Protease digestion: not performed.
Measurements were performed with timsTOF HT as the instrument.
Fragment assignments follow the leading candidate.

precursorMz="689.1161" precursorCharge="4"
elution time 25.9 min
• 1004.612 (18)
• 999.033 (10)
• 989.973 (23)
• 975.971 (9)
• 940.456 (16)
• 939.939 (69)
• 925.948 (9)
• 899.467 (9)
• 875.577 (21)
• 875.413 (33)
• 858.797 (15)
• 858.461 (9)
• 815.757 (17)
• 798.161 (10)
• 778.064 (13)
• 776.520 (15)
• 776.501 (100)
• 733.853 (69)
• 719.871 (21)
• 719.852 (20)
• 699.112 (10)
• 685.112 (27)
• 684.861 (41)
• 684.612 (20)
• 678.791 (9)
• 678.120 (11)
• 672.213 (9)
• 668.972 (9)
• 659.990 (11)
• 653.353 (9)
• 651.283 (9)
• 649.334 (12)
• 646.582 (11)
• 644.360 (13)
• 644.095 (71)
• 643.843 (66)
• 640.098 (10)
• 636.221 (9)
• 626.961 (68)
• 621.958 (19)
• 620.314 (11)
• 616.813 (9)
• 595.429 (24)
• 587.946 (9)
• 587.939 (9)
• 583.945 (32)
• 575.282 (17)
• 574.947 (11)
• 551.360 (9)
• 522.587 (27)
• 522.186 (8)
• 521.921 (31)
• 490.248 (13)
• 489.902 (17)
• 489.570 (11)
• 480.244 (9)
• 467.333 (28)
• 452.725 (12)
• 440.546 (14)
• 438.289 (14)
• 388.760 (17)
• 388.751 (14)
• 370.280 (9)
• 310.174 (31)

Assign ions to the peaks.
y2 at 310.174; y4 at 551.360; y6 at 776.501; y6^2+ at 388.751; y7 at 875.577; y7^2+ at 438.289; y8 at 1004.612; y16^2+ at 999.033; b6 at 620.314; b8^2+ at 452.725; b12^3+ at 440.546; b13^2+ at 733.853; b13^3+ at 489.570; b14^3+ at 521.921; b15^2+ at 875.413; b15^3+ at 583.945; b16^2+ at 939.939; b16^3+ at 626.961; b17^3+ at 659.990; parent-H2O^4+ at 684.612; parent-NH3^4+ at 684.861; int KKL at 370.280; int PKKL at 467.333; int PKKLK at 595.429; b13^3+ isotope at 489.902; parent-NH3^4+ isotope at 685.112

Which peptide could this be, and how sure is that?
1. RTAAYGHFGRDSFPWEVPKKLKY - 99%

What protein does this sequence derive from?
S-adenosylmethionine synthase isoform type-2 (Mat2a, Q3THS6), residues 373 to 395.

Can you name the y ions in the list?
y2, y4, y6, y7, y8 and y16.

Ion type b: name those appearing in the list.
b6, b8, b12, b13, b14, b15, b16 and b17.

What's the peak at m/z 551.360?
The peak at m/z 551.360 comes from y4, that is, the last 4 residues (KLKY), charge 1+.